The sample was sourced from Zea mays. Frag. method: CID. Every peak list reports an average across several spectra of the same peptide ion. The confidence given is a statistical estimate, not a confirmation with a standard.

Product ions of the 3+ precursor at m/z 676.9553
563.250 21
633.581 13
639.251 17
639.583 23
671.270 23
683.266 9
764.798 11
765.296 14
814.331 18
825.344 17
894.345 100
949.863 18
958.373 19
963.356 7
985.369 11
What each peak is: 563.250 -> y6; 639.251 -> y16^3+; 639.583 -> y16^3+ iso1; 671.270 -> parent-NH3^3+; 683.266 -> y12^2+; 764.798 -> y13^2+; 765.296 -> y13^2+ iso1; 814.331 -> y14^2+; 825.344 -> y8; 894.345 -> y15^2+; 949.863 -> y16-NH3^2+; 958.373 -> y16^2+; 985.369 -> y9
Sequence: LQC[Carbamidomethyl]VYHGWC[Carbamidomethyl]FDGAGAC[Carbamidomethyl]K, high, 99%
Calculated monoisotopic mass: 2027.8441 Da
Order taken from the database: H6-W8, F10-D11, G12-K17